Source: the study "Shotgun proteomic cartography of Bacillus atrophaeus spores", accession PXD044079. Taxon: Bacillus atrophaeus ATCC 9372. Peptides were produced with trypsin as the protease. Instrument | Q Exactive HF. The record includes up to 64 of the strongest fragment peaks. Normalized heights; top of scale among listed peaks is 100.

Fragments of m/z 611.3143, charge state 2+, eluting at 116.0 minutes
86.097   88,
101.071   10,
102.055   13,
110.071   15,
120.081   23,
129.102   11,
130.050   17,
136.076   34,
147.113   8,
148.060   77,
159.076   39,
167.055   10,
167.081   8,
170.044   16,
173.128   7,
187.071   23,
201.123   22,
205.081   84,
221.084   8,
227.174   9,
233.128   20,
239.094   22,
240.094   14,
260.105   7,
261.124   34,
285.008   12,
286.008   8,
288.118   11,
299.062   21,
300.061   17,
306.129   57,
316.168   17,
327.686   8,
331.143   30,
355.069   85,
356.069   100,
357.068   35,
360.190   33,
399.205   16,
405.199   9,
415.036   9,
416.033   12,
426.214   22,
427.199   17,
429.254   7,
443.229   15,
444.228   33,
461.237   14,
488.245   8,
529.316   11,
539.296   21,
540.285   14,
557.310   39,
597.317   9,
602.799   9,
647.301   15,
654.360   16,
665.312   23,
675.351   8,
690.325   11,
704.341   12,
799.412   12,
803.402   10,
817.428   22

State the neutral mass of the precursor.
1220.614 Da, obtained as 2 × (m/z − 1.00728).

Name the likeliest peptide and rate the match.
{"QMALLPYVTGE": "very strong"}

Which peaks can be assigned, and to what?
86.10 -> imm. L/I, 101.07 -> a1, 102.06 -> imm. E, 130.05 -> y1-H2O, 136.08 -> imm. Y, 148.06 -> y1, 159.08 -> internal TG, 173.13 -> internal VT-CO, 187.07 -> y2-H2O, 201.12 -> internal VT, 205.08 -> y2, 227.17 -> internal LL, 233.13 -> internal PY-CO, 260.11 -> b2, 261.12 -> internal PY, 288.12 -> y3-H2O, 306.13 -> y3, 316.17 -> internal MAL, 331.14 -> b3, 360.19 -> internal PYV, 405.20 -> y4, 426.21 -> b4-H2O, 427.20 -> b4-NH3, 429.25 -> internal MALL, 444.23 -> b4, 461.24 -> internal PYVT, 529.32 -> a5, 539.30 -> b5-H2O, 540.29 -> b5-NH3, 557.31 -> b5, 602.80 -> precursor-NH3²⁺, 647.30 -> y6-H2O, 654.36 -> b6, 665.31 -> y6, 799.41 -> b7-H2O, 817.43 -> b7

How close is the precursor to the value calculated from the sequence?
A theoretical m/z of 611.3128 puts the error at +2.4 ppm.

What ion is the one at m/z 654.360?
The identity of the m/z 654.360 peak is b6: the first 6 residues (QMALLP), charge 1+.

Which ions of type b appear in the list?
b2, b3, b4, b5, b6 and b7.

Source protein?
Small ribosomal subunit protein bS18 (rpsR, A0ABM5M3E8), residues 69 to 79.